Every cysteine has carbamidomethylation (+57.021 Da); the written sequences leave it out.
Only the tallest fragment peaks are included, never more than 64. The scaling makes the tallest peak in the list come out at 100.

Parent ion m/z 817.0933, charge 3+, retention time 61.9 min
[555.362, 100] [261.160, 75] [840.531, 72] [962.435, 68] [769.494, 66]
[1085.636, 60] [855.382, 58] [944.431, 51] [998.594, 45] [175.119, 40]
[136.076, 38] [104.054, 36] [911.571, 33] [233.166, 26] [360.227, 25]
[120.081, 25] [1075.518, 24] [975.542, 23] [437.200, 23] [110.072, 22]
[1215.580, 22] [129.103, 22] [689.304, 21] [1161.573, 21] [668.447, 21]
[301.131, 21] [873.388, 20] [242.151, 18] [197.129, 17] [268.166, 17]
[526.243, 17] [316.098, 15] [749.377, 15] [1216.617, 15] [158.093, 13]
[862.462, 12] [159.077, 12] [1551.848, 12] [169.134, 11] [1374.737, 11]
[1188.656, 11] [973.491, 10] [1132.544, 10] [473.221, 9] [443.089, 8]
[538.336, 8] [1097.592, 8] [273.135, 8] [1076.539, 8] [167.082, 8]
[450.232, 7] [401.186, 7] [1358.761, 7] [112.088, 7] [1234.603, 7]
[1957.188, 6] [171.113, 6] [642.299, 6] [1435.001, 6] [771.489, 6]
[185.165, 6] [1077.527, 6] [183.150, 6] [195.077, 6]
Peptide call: HYGPAYTTAIGTMSSAATLPVALR, 99%
Modifications: none; Chemical formula: C109H173N29O33S; Theoretical neutral mass: 2448.2471 Da; Precursor error: +4.5 ppm; Bond coverage: 14 of 23; Neutral mass: 2448.258 Da
Identified fragments: y1 at 175.119, y5 at 555.362, y6 at 668.447, y7 at 769.494, y8 at 840.531, y9 at 911.571, y10 at 998.594, y11 at 1085.636, y14 at 1374.737, b2 at 301.131, b5 at 526.243, b6 at 689.304, b9 at 962.435, b10 at 1075.518, b11 at 1132.544, y1-NH3 at 158.093, y5-NH3 at 538.336, b4-H2O at 437.200, b8-H2O at 873.388, b9-H2O at 944.431, b12-H2O at 1215.580, a2 at 273.135, internal GT at 159.077, internal PV-CO at 169.134, internal IG at 171.113, internal PV at 197.129, internal AIG at 242.151, internal PVA at 268.166, imm(M) at 104.054, imm(H) at 110.072, imm(R-NH3) at 112.088, imm(Y) at 136.076

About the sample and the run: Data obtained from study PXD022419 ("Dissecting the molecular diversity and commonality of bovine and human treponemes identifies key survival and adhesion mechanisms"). The digesting enzyme was trypsin. Mass spectrometer: Q Exactive.